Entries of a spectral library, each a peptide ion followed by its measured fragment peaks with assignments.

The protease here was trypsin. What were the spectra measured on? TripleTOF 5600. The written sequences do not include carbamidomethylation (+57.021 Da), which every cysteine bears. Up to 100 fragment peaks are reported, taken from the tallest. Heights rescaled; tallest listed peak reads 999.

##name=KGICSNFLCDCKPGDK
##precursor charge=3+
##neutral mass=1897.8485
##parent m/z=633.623
#m/e|Abundance|ion
120.0839|75|
129.1044|150|
133.0420|150|imm C(cam)
136.0901|45|
160.0754|45|
238.1191|60|
249.0636|45|
254.1843|45|
270.0941|45|
276.0641|45|internal CD
288.1193|45|
319.1651|102|y3
321.1475|45|
330.1741|45|
353.1796|22|
390.2018|60|
398.2085|60|y4-H2O
413.2442|60|
416.2156|350|y4
436.0927|142|internal CDC
490.2034|60|y8++
518.2552|60|
544.3023|76|y5
576.8717|60|
577.2549|75|
584.7718|75|
615.2788|68|
643.2887|90|b6-NH3
660.3235|226|b6
683.2889|45|
694.3143|45|
704.3331|106|
704.3451|114|y6
790.3364|143|
807.3845|363|b7
819.3660|153|y7
851.2729|62|
886.3765|14|
920.4599|91|b8
946.3784|45|
962.3640|75|y8-NH3
979.3928|313|y8
980.3837|30|
980.4502|30|
1012.4020|30|
1019.3569|30|
1024.3582|30|
1092.4807|83|y9
1102.4336|30|
1195.4977|60|
1239.5256|34|y10
1441.6282|15|
1441.6979|15|
1475.6431|15|
1530.3986|15|
1560.5759|16|
1898.8546|999|precursor
Confidence: near certain

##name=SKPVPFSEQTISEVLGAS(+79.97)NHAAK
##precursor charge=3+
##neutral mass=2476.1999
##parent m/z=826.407
#m/e|Abundance|ion
120.0810|70|imm F
129.1015|78|y1-H2O
169.1325|26|
201.1211|19|y2-NH3
211.1077|41|
216.1329|93|b2
217.0848|31|
228.1329|19|
258.1417|23|
298.1334|19|
332.1627|24|internal PFS
343.1548|19|
353.2156|34|
378.1180|19|
394.2453|19|b4-H2O
395.2260|31|b4-NH3
412.2515|58|b4
426.2459|39|y4
439.2191|19|
446.1695|19|
461.2058|29|internal PFSE
474.7179|20|y9++
475.2341|31|
490.2965|23|
492.2313|26|
501.2673|27|
520.2289|23|
533.2572|93|
557.2994|25|
574.2392|19|
589.2661|51|
591.2570|32|
592.2776|23|
598.2266|19|
609.2873|31|
610.3273|19|
633.3102|19|
656.2628|31|
662.3125|23|
672.2995|27|
680.3502|66|y7-H3PO4
690.3115|24|internal PFSEQT
706.8729|23|
707.2861|44|y6
732.3069|81|
737.3741|265|y8-H3PO4
738.3596|50|
743.4012|27|b7
754.7111|39|
755.0294|31|
765.3898|27|b14++
765.9028|31|
778.3228|28|y7
785.3743|37|
790.3580|47|
791.3350|33|
803.3862|75|y15++
808.3700|163|
814.5055|34|
814.8289|31|
817.3598|38|
821.0397|23|
822.3441|30|
835.3483|147|y8
836.3348|39|
850.4627|139|b16++
868.4692|19|
872.4428|29|b8
890.4374|19|
948.4301|105|y9
949.5255|55|y10-H3PO4
963.6010|31|
974.4542|23|
984.4840|51|y19-H3PO4++
1000.5242|19|b9
1001.4966|27|
1010.4965|19|
1019.4478|24|
1047.4775|27|y10
1061.5487|22|
1078.5397|27|
1083.5442|43|b10-H2O
1101.5618|19|b10
1118.5371|35|
1131.5394|71|y21++
1132.0618|82|
1165.6062|54|y12-H3PO4
1166.5520|47|
1166.6373|19|
1214.6584|39|b11
1301.6969|27|b12
1430.6914|27|b13
1529.7998|27|b14
1969.0048|31|
2065.9570|110|y19
2164.1069|39|y21-H3PO4
2308.6013|23|
2379.2407|85|
2476.5303|54|
2477.2166|999|precursor
Confidence: near certain

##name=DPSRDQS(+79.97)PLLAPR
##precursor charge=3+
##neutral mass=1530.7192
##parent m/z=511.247
#m/e|Abundance|ion
112.0887|65|
119.0518|48|
136.0672|93|
157.0997|48|
158.0938|41|y1-NH3
167.0819|71|
175.1204|129|y1
185.0914|65|a2
185.1293|41|internal LA
209.0953|65|
213.0875|68|b2
227.1182|51|
229.1245|51|
238.0681|58|
250.1221|80|
255.1444|264|y2-NH3
272.1720|252|y2
278.1121|58|
294.1722|61|
341.1967|51|
343.2090|442|y3
353.1689|102|
359.1685|86|internal SRD
361.6860|82|
375.6734|61|
411.1811|20|
433.1933|85|b8-H3PO4++
440.2443|51|
456.2148|132|b4
456.2945|999|y4
473.2444|32|
478.5876|177|precursor-H3PO4+++
478.9326|71|
489.7393|54|b9-H3PO4++
493.2072|61|
529.1540|71|
538.2319|48|
556.2620|88|
569.3776|299|y5
570.3953|48|
584.2687|136|
608.2820|60|
611.3386|112|y11-H3PO4++
625.3109|103|
635.2883|51|
636.2707|48|
653.2944|129|
666.4247|136|y6
699.3042|143|b6
738.3704|41|
750.3278|54|
766.3860|42|
768.3296|239|b7-H3PO4
769.3511|31|
820.3608|95|
835.4405|44|
836.4210|48|
846.4222|41|
863.4647|44|
865.3459|34|
901.4198|20|
950.4855|31|
961.4277|32|
979.4474|20|
1185.4836|10|
1221.5482|10|
1271.5055|11|
1416.7253|68|y12
Confidence: near certain

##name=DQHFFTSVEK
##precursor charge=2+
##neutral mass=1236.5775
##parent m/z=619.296
#m/e|Abundance|ion
110.0741|580|imm H
120.0825|186|imm F
129.1036|297|y1-H2O
130.0911|197|
133.0590|153|
186.1112|131|
222.1174|153|
240.1354|164|
244.0908|186|b2
244.1577|164|
249.0945|153|
257.1405|275|internal HF-CO
258.1423|573|y2-H2O
274.1894|153|
276.1613|361|
285.1350|503|internal HF
295.1464|197|internal FF
318.0980|226|
318.1543|181|
346.1125|222|
359.1375|153|
363.1440|554|b3-H2O
364.1420|84|
381.1518|999|b3
396.1607|230|
417.1570|202|
439.1020|153|
462.2534|207|y4
496.2133|153|
497.7543|492|y8++
498.2631|274|
500.2333|186|
515.2494|175|
528.2242|245|b4
552.7757|164|y9-H2O++
553.2888|186|
561.7869|141|y9++
563.2949|186|y5
584.2880|131|
601.2297|132|
675.3090|131|
710.3727|661|y6
725.3589|98|
735.2895|98|
759.3316|131|
776.3359|186|b6
821.4163|98|
839.4280|91|y7-H2O
845.3598|120|b7-H2O
857.4398|930|y7
944.4270|131|b8-H2O
963.4506|66|
976.4881|98|y8-H2O
994.4949|425|y8
1000.4034|66|
1003.4364|66|
1091.4724|285|b9
1110.4740|66|
1201.3342|145|
1220.5435|339|
1265.4861|33|
1330.6566|33|
1340.2939|33|
1372.5961|33|
1382.5204|33|
1433.7002|33|
1559.7665|33|
1600.8324|35|
1623.7170|88|
Confidence: near certain